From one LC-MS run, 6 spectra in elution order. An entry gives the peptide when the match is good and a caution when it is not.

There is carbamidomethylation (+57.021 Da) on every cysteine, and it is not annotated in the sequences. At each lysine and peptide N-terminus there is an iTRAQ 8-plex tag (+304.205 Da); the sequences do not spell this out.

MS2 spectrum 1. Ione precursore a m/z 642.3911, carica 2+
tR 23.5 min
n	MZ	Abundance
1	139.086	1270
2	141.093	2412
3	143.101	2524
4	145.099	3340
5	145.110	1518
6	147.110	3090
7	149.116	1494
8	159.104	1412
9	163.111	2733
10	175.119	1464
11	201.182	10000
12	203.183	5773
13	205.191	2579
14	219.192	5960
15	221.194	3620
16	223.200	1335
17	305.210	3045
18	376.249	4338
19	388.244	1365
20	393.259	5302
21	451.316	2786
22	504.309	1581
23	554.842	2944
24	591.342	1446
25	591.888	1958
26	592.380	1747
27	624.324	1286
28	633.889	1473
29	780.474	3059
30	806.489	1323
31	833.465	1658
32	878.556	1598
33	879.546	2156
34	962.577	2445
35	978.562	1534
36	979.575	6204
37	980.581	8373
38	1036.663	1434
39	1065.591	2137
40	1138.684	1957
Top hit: none found

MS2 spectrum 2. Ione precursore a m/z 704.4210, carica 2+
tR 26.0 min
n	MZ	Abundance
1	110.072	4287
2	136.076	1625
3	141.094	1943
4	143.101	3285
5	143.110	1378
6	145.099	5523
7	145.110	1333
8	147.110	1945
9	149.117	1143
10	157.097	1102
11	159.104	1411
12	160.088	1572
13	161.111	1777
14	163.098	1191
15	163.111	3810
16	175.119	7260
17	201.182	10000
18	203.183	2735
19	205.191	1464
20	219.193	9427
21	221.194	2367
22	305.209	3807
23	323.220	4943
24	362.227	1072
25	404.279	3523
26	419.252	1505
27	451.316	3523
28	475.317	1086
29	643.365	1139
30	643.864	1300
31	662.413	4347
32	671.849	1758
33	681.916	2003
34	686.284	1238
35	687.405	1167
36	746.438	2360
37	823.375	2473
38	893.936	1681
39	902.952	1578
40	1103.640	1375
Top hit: VAGVDPNK [0.45] / anything else [0.55]
Marked peaks: y1 (451.32); y3 (662.41); b1 (404.28); b2 (475.32); b5 (746.44)

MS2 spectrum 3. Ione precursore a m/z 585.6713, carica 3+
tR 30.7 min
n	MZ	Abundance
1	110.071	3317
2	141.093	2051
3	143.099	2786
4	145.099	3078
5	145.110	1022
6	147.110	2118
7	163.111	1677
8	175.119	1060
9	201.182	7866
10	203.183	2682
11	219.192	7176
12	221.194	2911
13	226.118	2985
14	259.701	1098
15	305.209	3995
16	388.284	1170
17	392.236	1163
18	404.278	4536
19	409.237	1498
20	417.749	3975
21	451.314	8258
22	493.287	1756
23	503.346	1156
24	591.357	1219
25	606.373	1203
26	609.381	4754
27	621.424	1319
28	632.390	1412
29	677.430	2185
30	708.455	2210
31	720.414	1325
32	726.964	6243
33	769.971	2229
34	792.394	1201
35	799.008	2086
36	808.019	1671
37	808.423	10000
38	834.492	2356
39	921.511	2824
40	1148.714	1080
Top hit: unidentified

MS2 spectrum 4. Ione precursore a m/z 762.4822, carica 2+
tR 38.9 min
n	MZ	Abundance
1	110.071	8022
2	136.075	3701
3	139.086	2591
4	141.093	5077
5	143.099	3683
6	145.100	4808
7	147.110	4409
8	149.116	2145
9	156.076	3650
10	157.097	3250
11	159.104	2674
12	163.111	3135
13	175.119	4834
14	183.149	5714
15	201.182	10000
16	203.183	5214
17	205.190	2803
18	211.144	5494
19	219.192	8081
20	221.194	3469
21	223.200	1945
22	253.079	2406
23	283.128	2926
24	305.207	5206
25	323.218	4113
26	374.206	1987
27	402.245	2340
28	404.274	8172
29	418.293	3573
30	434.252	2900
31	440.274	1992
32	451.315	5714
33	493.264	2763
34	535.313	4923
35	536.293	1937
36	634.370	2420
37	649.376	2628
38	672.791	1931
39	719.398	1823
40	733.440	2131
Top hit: LESVIRAK [0.25] / ETVVLGGIK [0.20] / EVTVNLLK [0.05] / anything else [0.50]
Marked peaks, taking the likeliest candidate: y1 (451.32); b1 (418.29); b3 (634.37); b4 (733.44)

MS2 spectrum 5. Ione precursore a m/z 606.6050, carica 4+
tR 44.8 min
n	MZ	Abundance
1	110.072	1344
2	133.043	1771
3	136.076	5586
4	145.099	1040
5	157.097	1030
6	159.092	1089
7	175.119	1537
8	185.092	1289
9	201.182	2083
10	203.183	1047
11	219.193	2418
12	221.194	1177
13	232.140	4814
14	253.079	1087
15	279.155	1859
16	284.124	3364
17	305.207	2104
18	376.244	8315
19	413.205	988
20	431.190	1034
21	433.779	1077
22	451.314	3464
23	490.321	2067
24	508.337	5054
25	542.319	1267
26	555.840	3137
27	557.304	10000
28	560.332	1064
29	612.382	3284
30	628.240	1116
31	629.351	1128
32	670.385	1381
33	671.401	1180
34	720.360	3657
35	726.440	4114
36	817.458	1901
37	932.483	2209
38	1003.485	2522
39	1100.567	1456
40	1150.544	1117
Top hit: not identified

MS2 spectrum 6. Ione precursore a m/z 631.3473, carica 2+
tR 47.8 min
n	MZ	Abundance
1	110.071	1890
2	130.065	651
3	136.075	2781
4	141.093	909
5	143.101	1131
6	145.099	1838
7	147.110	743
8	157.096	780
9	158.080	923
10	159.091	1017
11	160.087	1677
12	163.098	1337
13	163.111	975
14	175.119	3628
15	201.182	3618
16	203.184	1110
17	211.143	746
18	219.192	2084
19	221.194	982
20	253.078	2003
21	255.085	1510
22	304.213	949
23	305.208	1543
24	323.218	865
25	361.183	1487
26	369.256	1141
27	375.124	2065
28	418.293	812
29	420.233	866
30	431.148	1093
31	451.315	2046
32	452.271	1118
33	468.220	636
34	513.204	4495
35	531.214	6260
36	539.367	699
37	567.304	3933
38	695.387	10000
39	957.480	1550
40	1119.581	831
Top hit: none found

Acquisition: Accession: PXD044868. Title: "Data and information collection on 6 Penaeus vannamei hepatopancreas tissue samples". The sample originates from Penaeus vannamei. Digestion enzyme: trypsin. The data come from Q Exactive HF.